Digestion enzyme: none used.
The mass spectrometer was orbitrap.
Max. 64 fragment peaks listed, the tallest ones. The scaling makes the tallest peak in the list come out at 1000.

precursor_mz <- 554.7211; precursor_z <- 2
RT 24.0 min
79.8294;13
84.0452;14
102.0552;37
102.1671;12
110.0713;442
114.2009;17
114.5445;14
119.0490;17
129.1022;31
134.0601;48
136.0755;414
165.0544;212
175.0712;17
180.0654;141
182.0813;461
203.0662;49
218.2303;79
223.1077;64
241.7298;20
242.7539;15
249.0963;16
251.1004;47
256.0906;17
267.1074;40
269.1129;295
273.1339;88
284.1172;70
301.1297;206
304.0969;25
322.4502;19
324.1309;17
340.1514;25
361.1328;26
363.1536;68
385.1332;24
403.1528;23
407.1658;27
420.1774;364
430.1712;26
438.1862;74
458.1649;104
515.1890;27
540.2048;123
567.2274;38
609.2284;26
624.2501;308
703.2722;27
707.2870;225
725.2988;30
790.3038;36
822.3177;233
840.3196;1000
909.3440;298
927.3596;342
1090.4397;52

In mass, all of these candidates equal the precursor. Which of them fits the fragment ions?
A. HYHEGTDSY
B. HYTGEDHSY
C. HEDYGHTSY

Answer: A
Matched fragment ions of the b and y series: 11 for A, 6 for B and 5 for C.

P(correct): 99%
Assigned peaks: 84.0452 is imm(E-H2O) | 102.0552 is imm(E) | 110.0713 is imm(H) | 136.0755 is imm(Y) | 175.0712 is int(DS-CO) | 182.0813 is y1 | 203.0662 is int(DS) | 249.0963 is int(HE-H2O) | 251.1004 is y2-H2O | 267.1074 is int(HE) | 269.1129 is y2 | 273.1339 is a2 | 284.1172 is b4++ | 301.1297 is b2 | 324.1309 is int(HEG) | 361.1328 is int(GTDS) | 363.1536 is b6++ | 420.1774 is b3-H2O | 430.1712 is int(YHE) | 438.1862 is b3 | 567.2274 is b4 | 624.2501 is b5 | 707.2870 is b6-H2O | 725.2988 is b6 | 790.3038 is y7-H2O | 822.3177 is b7-H2O | 840.3196 is b7 | 909.3440 is b8-H2O | 927.3596 is b8